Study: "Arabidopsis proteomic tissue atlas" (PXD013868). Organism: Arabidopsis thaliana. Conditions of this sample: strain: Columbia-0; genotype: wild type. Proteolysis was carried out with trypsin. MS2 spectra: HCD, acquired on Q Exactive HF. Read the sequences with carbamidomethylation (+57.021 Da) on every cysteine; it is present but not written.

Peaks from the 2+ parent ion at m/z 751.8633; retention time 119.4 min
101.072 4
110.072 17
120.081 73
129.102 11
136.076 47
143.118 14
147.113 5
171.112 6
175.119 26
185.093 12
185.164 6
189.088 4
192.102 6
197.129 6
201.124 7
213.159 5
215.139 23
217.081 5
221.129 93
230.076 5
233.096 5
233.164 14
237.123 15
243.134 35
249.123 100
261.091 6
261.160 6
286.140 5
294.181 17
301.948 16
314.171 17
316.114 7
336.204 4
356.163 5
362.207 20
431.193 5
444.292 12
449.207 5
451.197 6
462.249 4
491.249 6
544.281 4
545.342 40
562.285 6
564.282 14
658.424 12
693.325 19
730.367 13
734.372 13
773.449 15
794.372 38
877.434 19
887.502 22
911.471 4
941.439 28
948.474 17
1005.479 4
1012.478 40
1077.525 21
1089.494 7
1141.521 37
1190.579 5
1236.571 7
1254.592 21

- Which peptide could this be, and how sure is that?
  TFIEAFTEIM[+15.9949]ER
Chance of being right: 99%

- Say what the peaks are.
  120.08 (F immonium), 175.12 (y1), 215.14 (internal IE-CO), 221.13 (a2), 233.16 (internal FI-CO), 243.13 (internal IE), 249.12 (b2), 261.16 (internal FI), 314.17 (internal IEA), 362.21 (b3), 451.20 (y3), 491.25 (b4), 544.28 (b5-H2O), 562.29 (b5), 564.28 (y4), 693.33 (y5), 794.37 (y6), 941.44 (y7), 948.47 (y8-CH4SO), 1012.48 (y8), 1077.53 (y9-CH4SO), 1141.52 (y9)
Likely also present: EMIVVHPDADFLNDITGVLR (3+, m/z 752.06): 261.09 (b2), 444.29 (y4), 545.34 (y5), 658.42 (y6), 773.45 (y7)